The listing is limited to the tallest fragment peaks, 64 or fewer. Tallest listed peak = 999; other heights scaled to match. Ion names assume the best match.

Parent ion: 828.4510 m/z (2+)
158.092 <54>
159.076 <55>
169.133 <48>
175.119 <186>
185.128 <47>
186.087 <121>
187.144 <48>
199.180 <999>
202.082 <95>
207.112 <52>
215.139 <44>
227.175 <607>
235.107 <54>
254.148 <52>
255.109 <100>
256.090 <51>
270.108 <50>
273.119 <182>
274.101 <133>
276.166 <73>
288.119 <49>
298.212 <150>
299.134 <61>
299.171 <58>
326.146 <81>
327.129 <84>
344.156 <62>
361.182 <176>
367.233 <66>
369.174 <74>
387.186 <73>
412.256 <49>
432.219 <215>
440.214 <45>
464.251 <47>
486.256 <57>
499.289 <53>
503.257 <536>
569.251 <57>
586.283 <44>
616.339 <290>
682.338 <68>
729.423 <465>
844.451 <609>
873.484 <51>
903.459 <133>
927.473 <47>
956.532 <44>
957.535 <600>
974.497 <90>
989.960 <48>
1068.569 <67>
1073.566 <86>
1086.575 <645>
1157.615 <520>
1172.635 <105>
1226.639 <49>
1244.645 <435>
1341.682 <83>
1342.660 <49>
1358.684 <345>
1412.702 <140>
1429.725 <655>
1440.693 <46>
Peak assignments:
y1-NH3	158.092
y1	175.119
internal IA	185.128
internal AN	186.087
a2	199.180
internal NS	202.082
b2	227.175
internal ANS-H2O	255.109
internal SAE-H2O	270.108
internal ANS	273.119
internal SAE	288.119
b3	298.212
internal IAN	299.171
y3-NH3	344.156
y3	361.182
b4	412.256
y4	432.219
b5	499.289
y5	503.257
y6	616.339
b7-NH3	682.338
y7	729.423
y8	844.451
b9	927.473
y9	957.535
y10-H2O	1068.569
y10	1086.575
y11	1157.615
y12-H2O	1226.639
y12	1244.645
y13	1358.684
y14-NH3	1412.702
y14	1429.725
Shortlist: {"LIANSAELDLIAAGER": 0.99}
Modified residues: none
Formula: C71H122N20O25
Matched intensity: 81%
Backbone bonds with an ion: 13 of 15
From protein: Ribonuclease D (rnd, Q5LRG1)
Location: 331-346
Observed mass: 1654.887 Da
Order taken from the database: G14-E15
Likely co-fragmented peptide: SADLVVVAPATADLMGK, 2+, precursor 829.44. Ions: b2 159.076, b3 274.101, b4 387.186, b5 486.256, y9 903.459, y10 974.497, y11 1073.566, y12 1172.635

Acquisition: Species listed for the study: Alteromonas macleodii and Ruegeria pomeroyi DSS-3. Sample details: strain: DSS-3; material: cells; medium: acetate. The peptides come from proteins digested with trypsin. The instrument was Orbitrap Fusion.